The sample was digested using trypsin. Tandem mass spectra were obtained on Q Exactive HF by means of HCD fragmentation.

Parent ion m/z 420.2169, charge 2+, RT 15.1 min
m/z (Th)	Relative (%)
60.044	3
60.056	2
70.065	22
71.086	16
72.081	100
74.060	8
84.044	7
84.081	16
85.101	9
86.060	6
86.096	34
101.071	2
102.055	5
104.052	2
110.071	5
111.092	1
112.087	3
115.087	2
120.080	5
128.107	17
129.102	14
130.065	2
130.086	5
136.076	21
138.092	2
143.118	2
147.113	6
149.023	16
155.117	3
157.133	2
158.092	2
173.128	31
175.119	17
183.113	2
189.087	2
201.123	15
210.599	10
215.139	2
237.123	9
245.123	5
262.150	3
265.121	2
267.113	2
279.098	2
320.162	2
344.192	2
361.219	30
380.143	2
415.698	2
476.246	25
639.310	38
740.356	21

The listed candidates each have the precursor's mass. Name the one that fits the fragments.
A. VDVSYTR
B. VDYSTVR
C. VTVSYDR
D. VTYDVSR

Option D.

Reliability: 0.99
Ion assignments: Imm-S at 60.044, Imm-V at 72.081, Imm-T at 74.060, Imm-R-NH3 at 112.087, Imm-Y at 136.076, y1-NH3 at 158.092, a2 at 173.128, y1 at 175.119, b2-H2O at 183.113, b2 at 201.123, internal TY-CO at 237.123, y2-NH3 at 245.123, y2 at 262.150, internal TY at 265.121, internal YD at 279.098, y5 2+ at 320.162, y3-NH3 at 344.192, y3 at 361.219, internal TYD at 380.143, y4 at 476.246, y5 at 639.310, y6 at 740.356